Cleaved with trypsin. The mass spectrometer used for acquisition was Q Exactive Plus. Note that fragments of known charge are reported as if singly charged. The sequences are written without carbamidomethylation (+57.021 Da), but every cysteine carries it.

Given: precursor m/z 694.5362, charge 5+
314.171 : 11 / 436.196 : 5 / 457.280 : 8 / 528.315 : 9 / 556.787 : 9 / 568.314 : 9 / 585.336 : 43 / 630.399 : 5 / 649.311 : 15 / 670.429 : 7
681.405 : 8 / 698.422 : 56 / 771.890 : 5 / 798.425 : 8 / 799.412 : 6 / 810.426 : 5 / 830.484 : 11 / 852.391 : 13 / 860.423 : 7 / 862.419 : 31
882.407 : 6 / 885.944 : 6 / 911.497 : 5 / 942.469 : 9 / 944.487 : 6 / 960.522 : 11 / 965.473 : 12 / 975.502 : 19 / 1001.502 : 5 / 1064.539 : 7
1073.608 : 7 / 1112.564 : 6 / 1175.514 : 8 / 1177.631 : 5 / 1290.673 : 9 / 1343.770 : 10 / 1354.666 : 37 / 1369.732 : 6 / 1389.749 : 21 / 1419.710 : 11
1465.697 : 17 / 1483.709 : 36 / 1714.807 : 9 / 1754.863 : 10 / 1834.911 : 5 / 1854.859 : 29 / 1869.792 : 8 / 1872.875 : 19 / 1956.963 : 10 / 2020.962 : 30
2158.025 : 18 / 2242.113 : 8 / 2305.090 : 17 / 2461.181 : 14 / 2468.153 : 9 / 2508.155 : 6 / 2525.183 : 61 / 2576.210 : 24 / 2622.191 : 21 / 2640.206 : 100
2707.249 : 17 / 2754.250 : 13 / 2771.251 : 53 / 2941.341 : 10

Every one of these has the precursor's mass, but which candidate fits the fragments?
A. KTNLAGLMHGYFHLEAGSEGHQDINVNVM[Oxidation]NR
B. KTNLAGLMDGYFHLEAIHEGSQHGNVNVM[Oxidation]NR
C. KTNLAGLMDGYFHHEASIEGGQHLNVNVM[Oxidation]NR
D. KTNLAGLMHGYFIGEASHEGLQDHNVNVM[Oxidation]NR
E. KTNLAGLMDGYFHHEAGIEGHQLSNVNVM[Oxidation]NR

Option: C; peptide: KTNLAGLMDGYFHHEASIEGGQHLNVNVM[Oxidation]NR.

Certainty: 0.99
Peak identities:
436.196,y3
457.280,b4
528.315,b5
556.787,y9(2+)
568.314,b6-NH3
585.336,b6
649.311,y5
670.429,a7
698.422,b7
798.425,y7-CH4SO
862.419,y7
944.487,b9
975.502,y8
1001.502,b10
1112.564,y9
1290.673,y12-CH4SO
1354.666,y12
1419.710,y13-CH4SO
1465.697,y13-H2O
1483.709,y13
1714.807,b15
1754.863,y16
1854.859,b17-H2O
1872.875,b17
1956.963,y18-CH4SO
2020.962,y18
2158.025,y19
2305.090,y20
2461.181,y22-CH4SO
2468.153,y21
2508.155,y22-NH3
2525.183,y22
2576.210,y23-CH4SO
2622.191,y23-H2O
2640.206,y23
2707.249,y24-CH4SO
2771.251,y24
2941.341,y26